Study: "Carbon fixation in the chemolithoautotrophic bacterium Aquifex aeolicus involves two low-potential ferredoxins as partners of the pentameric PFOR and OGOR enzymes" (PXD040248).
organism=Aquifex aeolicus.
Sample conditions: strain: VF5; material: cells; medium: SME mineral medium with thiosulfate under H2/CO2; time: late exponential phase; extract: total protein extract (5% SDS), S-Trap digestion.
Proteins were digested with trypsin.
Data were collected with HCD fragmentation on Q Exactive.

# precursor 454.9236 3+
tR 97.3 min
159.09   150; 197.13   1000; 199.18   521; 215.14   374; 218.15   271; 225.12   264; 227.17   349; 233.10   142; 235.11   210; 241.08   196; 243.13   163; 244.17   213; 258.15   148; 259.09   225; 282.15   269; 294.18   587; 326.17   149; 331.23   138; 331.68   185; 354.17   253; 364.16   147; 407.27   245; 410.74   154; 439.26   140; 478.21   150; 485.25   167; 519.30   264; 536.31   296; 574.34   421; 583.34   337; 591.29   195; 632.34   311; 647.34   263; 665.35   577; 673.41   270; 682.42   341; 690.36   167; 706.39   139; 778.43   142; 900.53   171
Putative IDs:
  VPEHNIVGWLAK (0.99)
PTMs: none
Formula: C64H99N17O16
Share of listed intensity explained: 36%
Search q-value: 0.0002
Neutral mass: 1361.749 Da
Specificity: one end was not made by the enzyme
Annotation: 218.15 [y2], 331.23 [y3], 574.34 [y5], 673.41 [y6], 900.53 [y8], 519.30 [y9++], 632.34 [y11++], 197.13 [b2], 326.17 [b3], 690.36 [b6], 364.16 [internal PEH], 478.21 [internal PEHN], 591.29 [internal PEHNI], 159.09 [W immonium]